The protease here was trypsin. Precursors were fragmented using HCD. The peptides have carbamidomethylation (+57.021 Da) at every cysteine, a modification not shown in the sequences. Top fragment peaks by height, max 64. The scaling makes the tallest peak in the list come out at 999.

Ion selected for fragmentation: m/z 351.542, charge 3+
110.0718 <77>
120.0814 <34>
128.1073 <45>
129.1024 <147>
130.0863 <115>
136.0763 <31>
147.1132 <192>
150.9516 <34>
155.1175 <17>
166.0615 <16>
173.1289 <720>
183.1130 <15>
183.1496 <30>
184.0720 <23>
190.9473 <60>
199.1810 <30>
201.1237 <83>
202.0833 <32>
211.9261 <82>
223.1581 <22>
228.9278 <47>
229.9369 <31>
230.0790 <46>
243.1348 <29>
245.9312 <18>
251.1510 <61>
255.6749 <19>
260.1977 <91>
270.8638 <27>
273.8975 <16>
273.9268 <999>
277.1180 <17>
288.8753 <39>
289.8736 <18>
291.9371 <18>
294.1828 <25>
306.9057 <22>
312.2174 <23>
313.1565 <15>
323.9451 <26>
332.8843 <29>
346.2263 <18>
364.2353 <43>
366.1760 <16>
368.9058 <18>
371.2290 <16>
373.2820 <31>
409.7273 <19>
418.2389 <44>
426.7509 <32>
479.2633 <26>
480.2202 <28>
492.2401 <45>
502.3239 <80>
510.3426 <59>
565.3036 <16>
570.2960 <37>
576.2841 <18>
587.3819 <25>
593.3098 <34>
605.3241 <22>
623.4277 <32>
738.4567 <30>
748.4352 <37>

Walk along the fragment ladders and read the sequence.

Charge 3+ and m/z 351.542 put the neutral mass of the precursor at 1051.604 Da.

y series, read from the C-terminus, starting from water plus a proton (19.018):
y1 147.1132: +128.0954 = K
y2 260.1977: +113.0845 = L/I
y3 373.2820: +113.0843 = L/I
y4 510.3426: +137.0606 = H
y5 623.4277: +113.0851 = L/I
y6 738.4567: +115.0290 = D
Subtracting the last y ion from MH+: 314.15 = a gap, perhaps K + W, or Q + W

Result: <314.15>DLHLLK, incomplete where a mass is shown. Mass does not tell L from I, so L stands for either.

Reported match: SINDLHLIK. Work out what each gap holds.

Gap 314.15 -> SIN (314.159)
Total: 1051.603 Da calculated, 1051.604 Da from the precursor.

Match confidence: high
Marked peaks:
| m/z | ion |
|---|---|
| 110.07 | Imm-H |
| 129.10 | y1-H2O |
| 130.09 | y1-NH3 |
| 147.11 | y1 |
| 173.13 | a2 |
| 183.11 | b2-H2O |
| 201.12 | b2 |
| 255.67 | y4²⁺ |
| 260.20 | y2 |
| 312.22 | y5²⁺ |
| 364.24 | LHL internal |
| 366.18 | DLH internal |
| 373.28 | y3 |
| 418.24 | y7-NH3²⁺ |
| 426.75 | y7²⁺ |
| 479.26 | DLHL internal |
| 480.22 | NDLH internal |
| 510.34 | y4 |
| 623.43 | y5 |
| 738.46 | y6 |